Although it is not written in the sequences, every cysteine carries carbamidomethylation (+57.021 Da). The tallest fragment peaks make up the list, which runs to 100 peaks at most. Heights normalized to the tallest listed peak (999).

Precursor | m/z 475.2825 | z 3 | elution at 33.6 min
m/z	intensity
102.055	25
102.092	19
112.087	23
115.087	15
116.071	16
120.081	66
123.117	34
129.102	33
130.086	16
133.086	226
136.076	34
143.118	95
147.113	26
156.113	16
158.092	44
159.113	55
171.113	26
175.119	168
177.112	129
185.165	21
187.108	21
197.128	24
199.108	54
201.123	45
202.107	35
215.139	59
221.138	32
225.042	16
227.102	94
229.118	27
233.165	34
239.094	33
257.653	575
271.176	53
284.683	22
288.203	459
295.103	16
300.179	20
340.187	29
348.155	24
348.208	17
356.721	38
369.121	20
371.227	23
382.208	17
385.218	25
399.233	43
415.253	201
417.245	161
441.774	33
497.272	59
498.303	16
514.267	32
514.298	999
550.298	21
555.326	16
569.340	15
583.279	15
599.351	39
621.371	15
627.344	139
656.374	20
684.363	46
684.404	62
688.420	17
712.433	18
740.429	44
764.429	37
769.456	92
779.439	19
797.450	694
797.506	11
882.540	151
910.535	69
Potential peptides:
1. LDRLELGIPELR, confident
Theoretical neutral mass: 1422.8195 Da
Matched intensity: 73%
Bond coverage: 10 of 11
Observed mass: 1422.826 Da
Peak assignments: E immonium 102.055; R-NH3 immonium 112.087; internal-LG-CO 143.118; y1-NH3 158.092; internal-LG 171.113; y1 175.119; internal-PE-CO 199.108; a2 201.123; internal-PE 227.102; b2 229.118; y4²⁺ 257.653; y2-NH3 271.176; y2 288.203; internal-IPE 340.187; b3 385.218; b7²⁺ 399.233; y3 417.245; y4-NH3 497.272; b4 498.303; y4 514.298; a5 599.351; b5 627.344; y6 684.404; a6 712.433; b6 740.429; a7 769.456; b7-H2O 779.439; b7 797.450; a8 882.540; b8 910.535

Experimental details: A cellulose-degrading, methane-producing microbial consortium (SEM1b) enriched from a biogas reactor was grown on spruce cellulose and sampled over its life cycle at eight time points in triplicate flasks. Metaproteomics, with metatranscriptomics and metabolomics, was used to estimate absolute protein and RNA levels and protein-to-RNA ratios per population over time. Recorded for this sample: organism: SEM1b microbial consortium (Ruminiclostridium thermocellum, Coprothermobacter proteolyticus, Methanothermobacter thermautotrophicus and others); material: cells from culture; medium: spruce cellulose medium; time: 13 h. The sample was digested using trypsin. MS/MS on Q Exactive, fragmentation by HCD.